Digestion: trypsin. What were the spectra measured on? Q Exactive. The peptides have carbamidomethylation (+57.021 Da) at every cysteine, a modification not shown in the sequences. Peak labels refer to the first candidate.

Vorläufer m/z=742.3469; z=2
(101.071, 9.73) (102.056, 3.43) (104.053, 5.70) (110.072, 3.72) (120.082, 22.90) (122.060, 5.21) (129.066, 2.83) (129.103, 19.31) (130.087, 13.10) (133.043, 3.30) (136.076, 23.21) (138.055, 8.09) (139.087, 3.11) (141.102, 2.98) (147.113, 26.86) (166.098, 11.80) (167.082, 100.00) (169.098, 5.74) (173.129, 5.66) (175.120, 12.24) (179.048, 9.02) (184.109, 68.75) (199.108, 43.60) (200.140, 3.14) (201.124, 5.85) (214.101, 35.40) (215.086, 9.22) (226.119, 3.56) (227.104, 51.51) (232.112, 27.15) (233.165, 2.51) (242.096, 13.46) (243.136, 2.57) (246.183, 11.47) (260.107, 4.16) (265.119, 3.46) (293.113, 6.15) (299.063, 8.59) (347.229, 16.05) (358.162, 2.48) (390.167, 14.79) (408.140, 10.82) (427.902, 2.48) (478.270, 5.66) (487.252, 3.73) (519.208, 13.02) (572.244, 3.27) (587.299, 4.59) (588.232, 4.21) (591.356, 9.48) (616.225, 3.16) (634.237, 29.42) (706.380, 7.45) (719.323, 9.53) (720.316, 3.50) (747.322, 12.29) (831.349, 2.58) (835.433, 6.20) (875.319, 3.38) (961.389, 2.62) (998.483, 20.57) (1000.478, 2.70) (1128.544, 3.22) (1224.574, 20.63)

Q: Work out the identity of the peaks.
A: 147.113 y1 +K, 246.183 y2 +V, 347.229 y3 +T, 478.270 y4 +M, 591.356 y5 +L, 706.380 y6 +D, 835.433 y7 +E, 998.483 y8 +Y, 1224.574 y10 +PE, 260.107 b2 +QM, 129.103 y1-H2O, 130.087 y1-NH3, 242.096 b2-H2O, 875.319 b7-H2O, 101.071 a1, 232.112 a2, 358.162 EDL internal, 390.167 PEY internal, 408.140 YED internal, 519.208 PEYE internal, 634.237 PEYED internal, 747.322 PEYEDL internal, 102.056 immonium E, 104.053 immonium M, 136.076 immonium Y

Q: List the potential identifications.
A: QMPEYEDLMTVK [0.99]

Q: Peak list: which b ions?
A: b2.

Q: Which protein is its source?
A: 4-hydroxybutyryl-CoA dehydratase/vinylacetyl-CoA-Delta-isomerase (HMPREF9195_01869, A0AA87NQI7, Treponema medium), residues 51 to 62.